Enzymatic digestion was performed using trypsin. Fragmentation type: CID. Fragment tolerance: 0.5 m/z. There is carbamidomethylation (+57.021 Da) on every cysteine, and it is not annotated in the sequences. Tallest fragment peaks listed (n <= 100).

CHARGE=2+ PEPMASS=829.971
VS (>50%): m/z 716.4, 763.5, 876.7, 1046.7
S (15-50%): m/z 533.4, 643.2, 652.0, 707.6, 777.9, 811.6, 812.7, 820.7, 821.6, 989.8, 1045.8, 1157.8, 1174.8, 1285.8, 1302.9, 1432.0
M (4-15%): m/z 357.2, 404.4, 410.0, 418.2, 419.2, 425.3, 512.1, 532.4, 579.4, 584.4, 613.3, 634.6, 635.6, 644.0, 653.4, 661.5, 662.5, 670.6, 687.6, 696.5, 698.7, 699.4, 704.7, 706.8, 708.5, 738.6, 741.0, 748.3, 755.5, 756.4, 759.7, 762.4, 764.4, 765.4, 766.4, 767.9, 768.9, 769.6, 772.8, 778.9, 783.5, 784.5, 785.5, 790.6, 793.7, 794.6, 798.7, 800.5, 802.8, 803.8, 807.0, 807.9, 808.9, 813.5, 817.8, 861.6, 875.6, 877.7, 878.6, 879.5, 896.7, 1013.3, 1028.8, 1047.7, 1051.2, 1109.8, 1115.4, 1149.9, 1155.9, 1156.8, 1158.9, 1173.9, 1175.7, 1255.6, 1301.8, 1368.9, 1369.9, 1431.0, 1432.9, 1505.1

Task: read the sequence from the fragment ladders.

The neutral mass of the precursor (m/z 829.971, 2+) is 1657.927 Da.

y ladder, read from the C-terminal end, beginning with water plus a proton (19.018):
y ion 404.4: +385.4 = an unread stretch
y ion 533.4: +129.0 = E
y ion 662.5: +129.1 = E
y ion 763.5: +101.0 = T
y ion 876.7: +113.2 = L/I
y ion 989.8: +113.1 = L/I
y ion 1046.7: +56.9 = G
y ion 1174.8: +128.1 = K/Q
y ion 1302.9: +128.1 = K/Q
y ion 1432.0: +129.1 = E
The gap from the last y ion to the whole peptide (MH+) is 226.9, which corresponds to possibly A + R, or K/Q + V, or L/I + N (order not shown)

b fragments, read from the N-terminus, starting with one proton (1.007):
b ion 357.2: +356.2 = an unread stretch
b ion 613.3: +256.1 = perhaps K/Q + K/Q
b ion 783.5: +170.2 = possibly A + V, or G + L/I (order not shown)
b ion 896.7: +113.2 = L/I
b ion 1368.9: +472.2 = an unread stretch
(MH+ - H2O) less the final b ion: 272.0 = an unread stretch

The complement of y 404.4 lies 113.4 from b 1368.9: L/I

Result: {226.9}E(K/Q)(K/Q)GLLTEEL{272.0}, incomplete where a mass is shown. Leu and Ile weigh the same, so both are written L.

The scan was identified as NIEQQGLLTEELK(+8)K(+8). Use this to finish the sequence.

226.9: NI, 227.127 by calculation
272.0: K(+8)K(+8), 272.218 by calculation
Peptide mass: 1657.922 Da (calculated).

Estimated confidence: high
Explained peaks:
357.2,b3
404.4,y3
533.4,y4
613.3,b5
652.0,y11^2
653.4,b6-NH3
662.5,y5
707.6,y12-H2O^2
716.4,y12^2
755.5,a7
763.5,y6
764.4,y6 13C
765.4,b7-H2O
766.4,b7-NH3
783.5,b7
784.5,b7 13C
820.7,precursor-H2O^2
876.7,y7
877.7,y7 13C
878.6,b8-H2O
879.5,b8-NH3
896.7,b8
989.8,y8
1028.8,y9-H2O
1046.7,y9
1047.7,y9 13C
1156.8,y10-H2O
1157.8,y10-NH3
1158.9,y10-NH3 13C
1174.8,y10
1175.7,y10 13C
1285.8,y11-NH3
1302.9,y11
1368.9,b12
1369.9,b12 13C
1432.0,y12
1432.9,y12 13C